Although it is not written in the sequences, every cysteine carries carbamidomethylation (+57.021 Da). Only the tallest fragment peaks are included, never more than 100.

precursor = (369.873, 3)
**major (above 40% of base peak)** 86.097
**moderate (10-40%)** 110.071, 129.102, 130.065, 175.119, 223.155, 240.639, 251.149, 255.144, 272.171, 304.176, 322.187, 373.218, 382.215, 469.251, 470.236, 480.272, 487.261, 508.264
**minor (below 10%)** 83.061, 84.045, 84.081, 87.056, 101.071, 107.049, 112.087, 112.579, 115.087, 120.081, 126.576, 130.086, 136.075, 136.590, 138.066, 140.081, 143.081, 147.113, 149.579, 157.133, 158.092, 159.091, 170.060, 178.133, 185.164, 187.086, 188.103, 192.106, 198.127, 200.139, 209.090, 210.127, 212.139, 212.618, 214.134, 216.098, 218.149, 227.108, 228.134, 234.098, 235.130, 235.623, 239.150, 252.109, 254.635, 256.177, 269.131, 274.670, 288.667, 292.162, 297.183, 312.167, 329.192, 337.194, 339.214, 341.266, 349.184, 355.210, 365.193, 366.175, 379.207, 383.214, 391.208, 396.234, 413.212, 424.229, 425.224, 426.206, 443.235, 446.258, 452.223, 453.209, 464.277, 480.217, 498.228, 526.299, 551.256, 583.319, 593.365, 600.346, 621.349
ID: HLAWINTPR, confident
Modified residues: none
Monoisotopic mass: 1106.5985 Da
Backbone bonds with an ion: 7 of 8
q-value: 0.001
Measured neutral mass: 1106.597 Da
Termini: one end was not made by the enzyme
Residues whose order the peaks leave open: H1-L2
Marked peaks: imm. L/I (86.097) | y4 (487.261) | b2 (251.149) | imm. H (110.071) | b3 (322.187) | b3-H2O (304.176) | b4 (508.264) | y4-NH3 (470.236) | y2 (272.171) | y4-H2O (469.251) | y1 (175.119) | a4 (480.272) | a2 (223.155) | y2-NH3 (255.144) | y3 (373.218) | imm. W (159.091) | imm. N (87.056) | y5-NH3 (583.319) | b5 (621.349) | b4++ (254.635) | y5 (600.346) | y1-NH3 (158.092) | y5-NH3++ (292.162) | y4-H2O++ (235.130) | imm. R-NH3 (112.087) | int(IN) (228.134) | y2++ (136.590) | int(NT-CO) (188.103) | int(NT) (216.098) | y4-NH3++ (235.623) | int(IN-CO) (200.139) | y3-H2O (355.210)

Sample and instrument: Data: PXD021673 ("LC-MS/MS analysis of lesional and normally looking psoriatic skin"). organism=Homo sapiens. Recorded for this sample: material: healthy skin; clinical group: healthy volunteer. The peptides result from digestion with trypsin. Instrument: Q Exactive (fragmentation by HCD).